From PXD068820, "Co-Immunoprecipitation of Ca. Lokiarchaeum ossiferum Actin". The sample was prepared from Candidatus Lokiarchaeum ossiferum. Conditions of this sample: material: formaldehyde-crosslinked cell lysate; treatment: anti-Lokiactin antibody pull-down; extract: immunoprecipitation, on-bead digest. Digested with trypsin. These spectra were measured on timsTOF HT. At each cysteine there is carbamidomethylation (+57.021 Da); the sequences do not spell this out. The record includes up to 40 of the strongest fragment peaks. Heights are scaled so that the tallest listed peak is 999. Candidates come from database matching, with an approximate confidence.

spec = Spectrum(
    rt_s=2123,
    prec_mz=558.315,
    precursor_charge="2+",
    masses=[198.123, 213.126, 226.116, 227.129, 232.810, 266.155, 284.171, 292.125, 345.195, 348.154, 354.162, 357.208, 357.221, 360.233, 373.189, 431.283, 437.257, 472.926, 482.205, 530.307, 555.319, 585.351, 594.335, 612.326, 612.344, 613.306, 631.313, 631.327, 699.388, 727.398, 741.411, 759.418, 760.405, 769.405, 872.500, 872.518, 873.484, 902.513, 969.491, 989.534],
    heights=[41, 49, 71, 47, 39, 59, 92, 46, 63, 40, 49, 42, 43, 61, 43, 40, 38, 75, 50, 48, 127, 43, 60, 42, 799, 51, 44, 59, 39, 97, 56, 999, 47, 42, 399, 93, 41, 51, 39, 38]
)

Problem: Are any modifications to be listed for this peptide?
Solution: None.

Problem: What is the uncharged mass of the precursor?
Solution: 1114.615 Da, obtained as 2 × (m/z − 1.00728).

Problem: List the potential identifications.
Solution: GSVLFGSALHK (prob. 99%)

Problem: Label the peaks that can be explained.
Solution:
* 226.116 = b3-H2O
* 284.171 = y2
* 292.125 = int FGS
* 357.208 = b4
* 555.319 = y5
* 594.335 = y6-H2O
* 612.344 = y6
* 741.411 = y7-H2O
* 759.418 = y7
* 872.500 = y8

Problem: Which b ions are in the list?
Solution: b4.

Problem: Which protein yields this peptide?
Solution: Elongation factor 2 (NEF87_004973, A0ABY6HYS0), residues 201 to 211.

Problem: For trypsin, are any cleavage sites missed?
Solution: Missed sites: 0.